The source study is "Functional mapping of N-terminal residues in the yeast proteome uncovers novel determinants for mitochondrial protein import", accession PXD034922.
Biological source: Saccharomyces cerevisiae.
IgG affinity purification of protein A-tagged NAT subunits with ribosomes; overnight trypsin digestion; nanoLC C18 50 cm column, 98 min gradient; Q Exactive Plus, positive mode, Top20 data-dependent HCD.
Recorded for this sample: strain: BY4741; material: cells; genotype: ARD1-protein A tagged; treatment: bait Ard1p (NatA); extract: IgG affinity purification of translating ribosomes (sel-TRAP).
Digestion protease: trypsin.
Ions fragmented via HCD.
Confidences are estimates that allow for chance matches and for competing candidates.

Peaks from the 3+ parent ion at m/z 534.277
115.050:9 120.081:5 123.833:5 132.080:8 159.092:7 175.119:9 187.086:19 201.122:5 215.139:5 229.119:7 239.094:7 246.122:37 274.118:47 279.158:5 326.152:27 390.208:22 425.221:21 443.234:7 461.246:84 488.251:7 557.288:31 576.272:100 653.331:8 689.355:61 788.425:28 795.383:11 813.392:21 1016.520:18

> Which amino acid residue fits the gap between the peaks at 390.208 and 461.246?
The residue matching the gap of 71.038 is alanine (A), residue mass 71.037.

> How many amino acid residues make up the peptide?
Residue count: 14.

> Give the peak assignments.
175.119 is y(1) +R | 390.208 is y(3) +TN | 461.246 is y(4) +A | 576.272 is y(5) +D | 689.355 is y(6) +L | 788.425 is y(7) +V | 1016.520 is y(9) +PM | 557.288 is y(10)²⁺ +P | 274.118 is b(2) +SW | 488.251 is b(4) +LT | 813.392 is b(7) +PPM | 443.234 is y(4)-H2O | 795.383 is b(7)-H2O | 246.122 is a(2) | 201.122 is internal LD-CO | 215.139 is internal LT | 229.119 is internal LD | 326.152 is internal PPM | 425.221 is internal PPMV | 653.331 is internal PPMVLD | 159.092 is imm. W

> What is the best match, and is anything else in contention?
SWLTPPMVLDATNR
Match probability: 99%

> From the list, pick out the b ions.
b2, b4 and b7.

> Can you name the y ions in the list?
y1, y3, y4, y5, y6, y7, y9 and y10.

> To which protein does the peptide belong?
General negative regulator of transcription subunit 1 (CDC39, P25655), residues 223 to 236.

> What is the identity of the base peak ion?
m/z 576.272 is y(5): the last 5 residues (DATNR), charge 1+.